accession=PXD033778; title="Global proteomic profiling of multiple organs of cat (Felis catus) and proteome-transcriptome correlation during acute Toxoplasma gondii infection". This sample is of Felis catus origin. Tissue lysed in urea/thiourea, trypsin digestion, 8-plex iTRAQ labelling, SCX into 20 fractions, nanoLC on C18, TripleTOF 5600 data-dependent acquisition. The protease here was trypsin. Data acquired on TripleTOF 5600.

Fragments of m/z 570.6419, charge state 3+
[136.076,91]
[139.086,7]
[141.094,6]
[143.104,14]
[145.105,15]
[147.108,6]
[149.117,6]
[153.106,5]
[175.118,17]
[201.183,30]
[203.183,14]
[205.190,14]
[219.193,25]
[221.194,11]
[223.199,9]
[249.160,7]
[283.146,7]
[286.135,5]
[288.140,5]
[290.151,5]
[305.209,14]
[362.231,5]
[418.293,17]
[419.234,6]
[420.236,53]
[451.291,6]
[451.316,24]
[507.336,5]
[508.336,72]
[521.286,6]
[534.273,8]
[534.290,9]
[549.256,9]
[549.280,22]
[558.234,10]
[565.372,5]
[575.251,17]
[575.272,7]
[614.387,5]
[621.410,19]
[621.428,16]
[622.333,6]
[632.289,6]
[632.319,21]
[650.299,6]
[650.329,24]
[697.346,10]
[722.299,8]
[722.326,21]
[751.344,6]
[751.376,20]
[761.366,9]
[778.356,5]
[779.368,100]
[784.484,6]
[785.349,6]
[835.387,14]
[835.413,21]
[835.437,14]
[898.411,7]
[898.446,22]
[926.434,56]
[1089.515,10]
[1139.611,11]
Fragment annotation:
b4	779.368
immonium Y	136.076
y2	508.336
b5	926.434
b1	420.236
y1	451.316
b3	650.329
b2	549.280
a5	898.446
b3-H2O	632.319
a4	751.376
y3	621.428
intact tag	305.209
b6	1089.515
b4-H2O	761.366
y4	784.484
a3	622.333
a2	521.286
Peptide: (itraq8)-DETEFYLGK(itraq8)
Conf.: confident, 99%
Could also be: none
Elemental formula: C64[13C]14H120N16[15N]2O24
Calculated mass: 1708.9133 Da
Intensity explained: 55%
Bonds covered: 8 of 8
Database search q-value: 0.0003
Observed mass: 1708.904 Da